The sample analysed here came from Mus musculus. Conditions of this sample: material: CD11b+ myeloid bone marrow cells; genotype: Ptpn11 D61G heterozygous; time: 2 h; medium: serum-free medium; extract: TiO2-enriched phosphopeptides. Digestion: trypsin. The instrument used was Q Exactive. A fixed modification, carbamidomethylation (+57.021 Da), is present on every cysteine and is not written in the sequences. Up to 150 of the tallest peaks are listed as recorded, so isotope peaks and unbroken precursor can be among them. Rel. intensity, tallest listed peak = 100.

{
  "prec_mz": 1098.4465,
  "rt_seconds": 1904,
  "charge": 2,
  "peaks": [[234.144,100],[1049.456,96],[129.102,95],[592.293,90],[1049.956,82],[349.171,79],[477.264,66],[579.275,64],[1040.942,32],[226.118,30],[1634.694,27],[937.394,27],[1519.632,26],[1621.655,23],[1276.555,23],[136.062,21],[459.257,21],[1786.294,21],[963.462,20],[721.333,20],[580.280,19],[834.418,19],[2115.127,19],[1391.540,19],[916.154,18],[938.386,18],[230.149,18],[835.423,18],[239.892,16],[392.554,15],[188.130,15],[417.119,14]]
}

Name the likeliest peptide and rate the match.
1) KTSFDENDS[+79.9663]EELEDKDSK (prob. 0.99)

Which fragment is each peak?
[(129.102, "y1-H2O"), (230.149, "b2"), (234.144, "y2"), (349.171, "y3"), (459.257, "y4-H2O"), (477.264, "y4"), (579.275, "b5"), (580.280, "b5 iso1"), (592.293, "y5"), (721.333, "y6"), (834.418, "y7"), (835.423, "y7 iso1"), (937.394, "b8"), (963.462, "y8"), (1049.456, "precursor-H3PO4^2"), (1049.956, "precursor-H3PO4^2 iso1"), (1276.555, "y11-H3PO4"), (1519.632, "y13-H3PO4"), (1621.655, "b14-H3PO4")]

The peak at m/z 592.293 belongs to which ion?
The ion y5 gives the peak at m/z 592.293; it corresponds to the last 5 residues (DKDSK), charge 1+.

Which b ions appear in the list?
b2, b5 and b8.